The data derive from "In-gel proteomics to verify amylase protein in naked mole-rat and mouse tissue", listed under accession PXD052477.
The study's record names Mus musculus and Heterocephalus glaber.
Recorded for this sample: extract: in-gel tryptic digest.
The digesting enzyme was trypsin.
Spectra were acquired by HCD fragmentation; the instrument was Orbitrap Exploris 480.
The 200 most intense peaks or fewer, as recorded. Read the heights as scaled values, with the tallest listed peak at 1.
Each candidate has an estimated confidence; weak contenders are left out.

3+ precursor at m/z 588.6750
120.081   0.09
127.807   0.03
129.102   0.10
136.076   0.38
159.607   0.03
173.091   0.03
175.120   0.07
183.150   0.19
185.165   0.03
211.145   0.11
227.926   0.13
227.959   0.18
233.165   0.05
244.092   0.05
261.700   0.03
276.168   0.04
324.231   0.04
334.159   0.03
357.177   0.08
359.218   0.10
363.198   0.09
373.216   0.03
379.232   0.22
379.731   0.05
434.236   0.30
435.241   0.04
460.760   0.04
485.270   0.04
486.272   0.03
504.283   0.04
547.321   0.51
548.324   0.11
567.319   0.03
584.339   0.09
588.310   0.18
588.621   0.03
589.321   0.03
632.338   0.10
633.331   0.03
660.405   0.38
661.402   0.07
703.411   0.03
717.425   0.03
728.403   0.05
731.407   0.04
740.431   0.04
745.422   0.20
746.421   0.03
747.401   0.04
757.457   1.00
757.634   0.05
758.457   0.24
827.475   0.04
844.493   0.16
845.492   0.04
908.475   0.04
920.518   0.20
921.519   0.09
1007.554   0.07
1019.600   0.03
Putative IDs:
1. LFKDQLVYPLLASTR (prob. 99%)
Modified residues: none
Chemical formula: C83H134N20O22
Calculated monoisotopic mass: 1762.9982 Da
Precursor error: +2.8 ppm
Bond coverage: 11 of 14
Neutral mass: 1763.003 Da
Stretches of unproven order: L1-D4
Assignments:
120.081  immonium F
136.076  immonium Y
175.120  y1
183.150  int. PL-CO
211.145  int. PL
233.165  a2
244.092  int. DQ
276.168  y2
324.231  int. PLL
357.177  int. DQL
363.198  y3
373.216  b6^2
379.232  y7^2
379.731  y7^2 M+1
434.236  y4
435.241  y4 M+1
460.760  y8^2
485.270  int. KDQL
486.272  int. KDQL M+1
504.283  b4
547.321  y5
548.324  y5 M+1
632.338  b5
660.405  y6
717.425  a6
728.403  b6-NH3
740.431  y7-NH3
745.422  b6
746.421  b6 M+1
757.457  y7
758.457  y7 M+1
827.475  b7-NH3
844.493  b7
845.492  b7 M+1
920.518  y8
921.519  y8 M+1
1007.554  b8
1019.600  y9